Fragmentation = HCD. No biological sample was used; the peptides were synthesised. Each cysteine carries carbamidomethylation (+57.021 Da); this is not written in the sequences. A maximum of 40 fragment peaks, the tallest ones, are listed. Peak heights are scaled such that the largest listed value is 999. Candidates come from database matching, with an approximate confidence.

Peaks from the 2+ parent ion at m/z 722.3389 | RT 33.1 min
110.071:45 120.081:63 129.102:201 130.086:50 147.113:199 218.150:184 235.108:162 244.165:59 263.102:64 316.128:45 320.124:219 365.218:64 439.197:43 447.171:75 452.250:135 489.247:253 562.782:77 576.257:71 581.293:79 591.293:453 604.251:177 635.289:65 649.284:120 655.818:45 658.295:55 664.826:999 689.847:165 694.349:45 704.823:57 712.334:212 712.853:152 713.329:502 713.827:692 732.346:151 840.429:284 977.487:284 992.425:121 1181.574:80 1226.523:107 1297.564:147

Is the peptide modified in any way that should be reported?
No, none to report.

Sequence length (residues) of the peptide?
It contains 12 residues.

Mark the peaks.
ion	m/z
y11(2+)	664.826
prec-NH3(2+)	713.827
prec-H2O(2+)	713.329
y10(2+)	591.293
y7	840.429
y8	977.487
y8(2+)	489.247
b3	320.124
y6	712.334
y1-H2O	129.102
y1	147.113
y2	218.150
b5	604.251
a2	235.108
b6	732.346
b11	1297.564
y4	452.250
b8	992.425
b11(2+)	649.284
b10	1226.523
y10	1181.574
y5	581.293
y9(2+)	562.782
a5	576.257
b2	263.102
y3	365.218
immonium F	120.081
y1-NH3	130.086
y11-H2O(2+)	655.818
immonium H	110.071

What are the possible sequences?
DFGFHKMESFAK
Confidence: very strong
Alternatives: n/a

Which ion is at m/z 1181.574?
The peak at m/z 1181.574 is y10: the last 10 residues (GFHKMESFAK), charge 1+.

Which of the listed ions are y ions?
y1, y2, y3, y4, y5, y6, y7, y8, y9, y10 and y11.

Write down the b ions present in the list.
b2, b3, b5, b6, b8, b10 and b11.

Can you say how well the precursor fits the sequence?
m/z calculated: 722.3399. Resulting error: -1.4 ppm.